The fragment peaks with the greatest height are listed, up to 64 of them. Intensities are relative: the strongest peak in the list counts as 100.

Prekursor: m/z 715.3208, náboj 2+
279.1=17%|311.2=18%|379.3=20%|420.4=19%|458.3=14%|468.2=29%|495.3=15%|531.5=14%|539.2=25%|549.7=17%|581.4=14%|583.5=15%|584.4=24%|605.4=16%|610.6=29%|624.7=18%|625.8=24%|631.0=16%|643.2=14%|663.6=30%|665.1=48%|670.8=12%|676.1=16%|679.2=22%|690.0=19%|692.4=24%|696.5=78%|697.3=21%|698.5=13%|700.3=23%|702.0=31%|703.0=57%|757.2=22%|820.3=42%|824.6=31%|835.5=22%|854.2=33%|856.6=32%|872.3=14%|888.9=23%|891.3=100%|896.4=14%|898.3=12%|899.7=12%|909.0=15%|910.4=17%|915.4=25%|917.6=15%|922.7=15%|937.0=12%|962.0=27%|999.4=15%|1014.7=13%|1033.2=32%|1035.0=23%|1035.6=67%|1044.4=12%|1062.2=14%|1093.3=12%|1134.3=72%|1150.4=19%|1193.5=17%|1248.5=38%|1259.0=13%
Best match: AVPEAAAM[Oxidation]DYVGGY (high)
Formula: C63H92N14O22S
Monoisotopic mass: 1428.6231 Da
Mass error: +2.7 ppm
Matched intensity: 27%
Cleavages seen: 8 of 13
Protein's organism: Homo sapiens
Precursor neutral mass: 1428.627 Da
Stretches of unproven order: A1-E4, Y10-V11
Annotation: 379.3 [b4-H2O]; 468.2 [b5]; 539.2 [b6]; 757.2 [b8]; 820.3 [y7]; 854.2 [b9-H2O]; 872.3 [b9]; 891.3 [y8]; 1033.2 [y10]; 1134.3 [b11]; 1248.5 [b13]

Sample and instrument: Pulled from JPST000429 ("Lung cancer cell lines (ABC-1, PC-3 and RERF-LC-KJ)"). The origin of the sample is Homo sapiens. The protease used was trypsin. Setup: LTQ Orbitrap, CID. MS2 resolution: low (0.5 m/z tolerance).